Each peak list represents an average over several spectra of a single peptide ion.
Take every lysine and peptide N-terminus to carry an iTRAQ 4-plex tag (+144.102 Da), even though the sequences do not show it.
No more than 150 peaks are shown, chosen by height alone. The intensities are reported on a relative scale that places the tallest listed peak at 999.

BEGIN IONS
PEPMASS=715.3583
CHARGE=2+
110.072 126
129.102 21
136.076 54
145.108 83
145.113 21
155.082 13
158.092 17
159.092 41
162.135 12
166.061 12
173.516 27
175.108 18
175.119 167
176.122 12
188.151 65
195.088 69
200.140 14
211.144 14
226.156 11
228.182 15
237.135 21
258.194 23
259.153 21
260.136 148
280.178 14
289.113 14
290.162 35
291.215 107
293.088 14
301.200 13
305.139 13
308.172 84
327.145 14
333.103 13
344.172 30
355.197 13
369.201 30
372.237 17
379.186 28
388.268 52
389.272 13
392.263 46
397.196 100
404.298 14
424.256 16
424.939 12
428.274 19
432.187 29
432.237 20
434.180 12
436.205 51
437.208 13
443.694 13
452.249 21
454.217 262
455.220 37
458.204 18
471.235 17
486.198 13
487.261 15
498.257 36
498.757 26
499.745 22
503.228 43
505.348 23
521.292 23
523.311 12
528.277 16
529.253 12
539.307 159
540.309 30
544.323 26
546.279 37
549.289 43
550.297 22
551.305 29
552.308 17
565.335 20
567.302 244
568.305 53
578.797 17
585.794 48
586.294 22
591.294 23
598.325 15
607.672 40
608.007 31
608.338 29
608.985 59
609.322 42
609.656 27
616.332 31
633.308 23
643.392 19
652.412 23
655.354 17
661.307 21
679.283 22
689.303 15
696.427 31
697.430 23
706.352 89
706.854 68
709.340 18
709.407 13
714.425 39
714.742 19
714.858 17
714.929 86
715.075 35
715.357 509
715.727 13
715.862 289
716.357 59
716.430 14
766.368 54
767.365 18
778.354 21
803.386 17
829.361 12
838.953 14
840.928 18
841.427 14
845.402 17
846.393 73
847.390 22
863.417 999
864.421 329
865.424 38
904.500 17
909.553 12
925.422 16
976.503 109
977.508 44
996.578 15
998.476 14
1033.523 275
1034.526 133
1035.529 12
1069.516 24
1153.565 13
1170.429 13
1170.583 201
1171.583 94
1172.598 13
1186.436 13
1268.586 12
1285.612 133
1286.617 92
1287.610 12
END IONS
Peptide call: DHGLPGYNAWR
Confidence in the match: 0.99
Cleavages seen: 10 of 10
Residues whose order the peaks leave open: none
Explained peaks: {"863.417": "y7", "715.357": "p++", "864.421": "y7 M+1", "715.862": "p++ M+1", "1033.523": "y9", "454.217": "b3", "567.302": "b4", "1170.583": "y10", "175.119": "y1", "539.307": "a4", "260.136": "b1", "1034.526": "y9 M+1", "110.072": "imm. H", "976.503": "y8", "397.196": "b2", "1171.583": "y10 M+1", "706.352": "p-H2O++", "308.172": "HGL internal", "145.108": "cleaved tag", "846.393": "y7-NH3", "195.088": "HG internal", "706.854": "p-H2O++ M+1", "716.357": "p++ M+2", "136.076": "imm. Y", "766.368": "y6", "568.305": "b4 M+1", "436.205": "b3-H2O", "585.794": "y10++", "977.508": "y8 M+1", "503.228": "PGYNA internal", "549.289": "b4-H2O", "159.092": "imm. W", "865.424": "y7 M+2", "455.220": "b3 M+1", "546.279": "y4", "369.201": "a2", "344.172": "y2-NH3", "540.309": "a4 M+1", "432.187": "PGYN internal", "379.186": "b2-H2O", "1069.516": "b9", "550.297": "b4-H2O M+1", "499.745": "b8++", "847.390": "y7-NH3 M+1", "586.294": "y10++ M+1", "432.237": "y3", "709.340": "y5", "767.365": "y6 M+1", "158.092": "y1-NH3", "689.303": "PGYNAW internal", "998.476": "b8", "211.144": "LP internal", "437.208": "b3-H2O M+1", "155.082": "PG internal", "1153.565": "y10-NH3", "1172.598": "y10 M+2", "1035.529": "y9 M+2", "529.253": "y4-NH3", "176.122": "y1 M+1"}

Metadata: The sample under study is from Plasmodium falciparum. Peptide fragmentation: HCD.